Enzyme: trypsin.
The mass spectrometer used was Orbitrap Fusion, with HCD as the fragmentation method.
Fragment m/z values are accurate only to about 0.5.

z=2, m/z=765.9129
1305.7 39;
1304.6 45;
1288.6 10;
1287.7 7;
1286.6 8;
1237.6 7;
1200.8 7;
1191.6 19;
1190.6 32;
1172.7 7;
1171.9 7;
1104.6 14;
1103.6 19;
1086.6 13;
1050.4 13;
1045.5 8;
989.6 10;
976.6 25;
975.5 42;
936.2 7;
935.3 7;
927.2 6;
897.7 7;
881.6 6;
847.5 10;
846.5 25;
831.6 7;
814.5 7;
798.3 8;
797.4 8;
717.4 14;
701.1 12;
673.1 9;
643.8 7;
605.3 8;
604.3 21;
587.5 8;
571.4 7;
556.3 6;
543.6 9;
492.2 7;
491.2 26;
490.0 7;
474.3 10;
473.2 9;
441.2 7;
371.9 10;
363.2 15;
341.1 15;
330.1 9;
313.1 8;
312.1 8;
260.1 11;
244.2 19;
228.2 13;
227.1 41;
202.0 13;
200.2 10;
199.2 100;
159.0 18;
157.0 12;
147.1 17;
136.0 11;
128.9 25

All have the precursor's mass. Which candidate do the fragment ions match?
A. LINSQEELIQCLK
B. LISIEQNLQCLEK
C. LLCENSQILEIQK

Option A: LINSQEELIQCLK.

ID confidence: secure, 99%
Ion assignments: 147.1 y1 | 199.2 a2 | 227.1 b2 | 260.1 y2 | 313.1 a3 | 341.1 b3 | 363.2 y3 | 473.2 y4-H2O | 474.3 y4-NH3 | 491.2 y4 | 492.2 y4 iso1 | 556.3 b5 | 604.3 y5 | 605.3 y5 iso1 | 643.8 y11-H2O 2+ | 717.4 y6 | 797.4 b7-NH3 | 814.5 b7 | 846.5 y7 | 847.5 y7 iso1 | 975.5 y8 | 976.6 y8 iso1 | 1103.6 y9 | 1104.6 y9 iso1 | 1172.7 y10-H2O | 1190.6 y10 | 1191.6 y10 iso1 | 1286.6 y11-H2O | 1287.7 y11-H2O iso1 | 1304.6 y11 | 1305.7 y11 iso1